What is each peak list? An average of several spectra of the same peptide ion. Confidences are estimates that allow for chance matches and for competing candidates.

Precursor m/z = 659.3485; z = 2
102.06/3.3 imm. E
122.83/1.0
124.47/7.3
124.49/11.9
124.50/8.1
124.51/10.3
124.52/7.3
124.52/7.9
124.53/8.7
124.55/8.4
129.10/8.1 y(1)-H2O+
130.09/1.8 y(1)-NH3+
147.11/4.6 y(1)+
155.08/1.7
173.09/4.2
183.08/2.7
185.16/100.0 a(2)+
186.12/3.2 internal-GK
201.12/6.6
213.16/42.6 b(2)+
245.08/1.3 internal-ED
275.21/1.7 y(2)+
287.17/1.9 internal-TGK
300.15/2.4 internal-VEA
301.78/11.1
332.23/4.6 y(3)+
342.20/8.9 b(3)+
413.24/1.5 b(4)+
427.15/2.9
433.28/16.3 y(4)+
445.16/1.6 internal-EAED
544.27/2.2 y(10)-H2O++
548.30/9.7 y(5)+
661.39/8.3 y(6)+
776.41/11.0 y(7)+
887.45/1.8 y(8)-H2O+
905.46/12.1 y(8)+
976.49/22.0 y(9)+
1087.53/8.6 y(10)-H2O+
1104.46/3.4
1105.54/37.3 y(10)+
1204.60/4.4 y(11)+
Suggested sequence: IVEAEDIDTGKK (very strong)
Elemental formula: C56H96N14O22 | Monoisotopic mass: 1316.6824 Da | Intensity explained: 76% | Protein match: Aerobic glycerol-3-phosphate dehydrogenase (glpD, P13035) | Taxon: Escherichia coli

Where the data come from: The specimen is from Escherichia coli. Spectra were acquired by HCD fragmentation.